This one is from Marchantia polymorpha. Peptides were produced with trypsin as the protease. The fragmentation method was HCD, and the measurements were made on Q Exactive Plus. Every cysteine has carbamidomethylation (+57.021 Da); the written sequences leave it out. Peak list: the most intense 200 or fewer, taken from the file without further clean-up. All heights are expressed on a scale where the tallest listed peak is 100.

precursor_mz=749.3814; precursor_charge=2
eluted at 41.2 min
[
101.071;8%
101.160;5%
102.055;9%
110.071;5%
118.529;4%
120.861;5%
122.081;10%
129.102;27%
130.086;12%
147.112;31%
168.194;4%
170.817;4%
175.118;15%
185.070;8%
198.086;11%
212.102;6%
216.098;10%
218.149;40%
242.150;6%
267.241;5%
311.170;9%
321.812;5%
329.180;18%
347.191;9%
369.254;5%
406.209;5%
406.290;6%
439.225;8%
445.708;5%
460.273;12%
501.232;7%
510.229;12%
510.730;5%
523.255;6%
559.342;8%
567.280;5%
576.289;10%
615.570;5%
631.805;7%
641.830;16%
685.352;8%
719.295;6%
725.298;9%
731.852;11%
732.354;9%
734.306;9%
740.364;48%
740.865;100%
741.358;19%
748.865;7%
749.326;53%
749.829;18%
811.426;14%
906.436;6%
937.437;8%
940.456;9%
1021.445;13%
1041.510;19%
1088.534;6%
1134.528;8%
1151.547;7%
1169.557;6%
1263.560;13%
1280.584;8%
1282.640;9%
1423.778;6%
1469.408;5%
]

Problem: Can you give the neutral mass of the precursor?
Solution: With 1.00728 as the proton mass, (m/z − 1.00728) × 2 = 1496.748 Da.

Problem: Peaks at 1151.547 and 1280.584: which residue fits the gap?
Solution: For a gap of 129.037, the match is glutamate (E), with residue mass 129.043.

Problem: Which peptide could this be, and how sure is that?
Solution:
  QSLQTEHDVLEAK: 99%

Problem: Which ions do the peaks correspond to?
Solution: a1+ 101.071; imm. E 102.055; imm. H 110.071; y1-H2O+ 129.102; y1-NH3+ 130.086; y1+ 147.112; b2-H2O+ 198.086; b2+ 216.098; y2+ 218.149; internal-LQ 242.150; b3-H2O+ 311.170; b3+ 329.180; y3+ 347.191; y7++ 406.209; b4-H2O+ 439.225; y4+ 460.273; y5+ 559.342; b10-H2O++ 567.280; b10++ 576.289; b11-H2O++ 631.805; y11++ 641.830; y12++ 685.352; prec-H2O++ 740.364; prec-NH3++ 740.865; y7+ 811.426; y8+ 940.456; b9-NH3+ 1021.445; y9+ 1041.510; b10-NH3+ 1134.528; b10+ 1151.547; y10+ 1169.557; b11-NH3+ 1263.560; b11+ 1280.584; y11+ 1282.640

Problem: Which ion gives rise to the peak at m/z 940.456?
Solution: m/z 940.456 = y8+; the last 8 residues (EHDVLEAK), charge 1+.

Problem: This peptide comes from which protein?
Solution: Nucleosome assembly protein (Mp_6g17990, A0AAF6BT83), residues 70 to 82 (other genes whose proteins hold it: 1).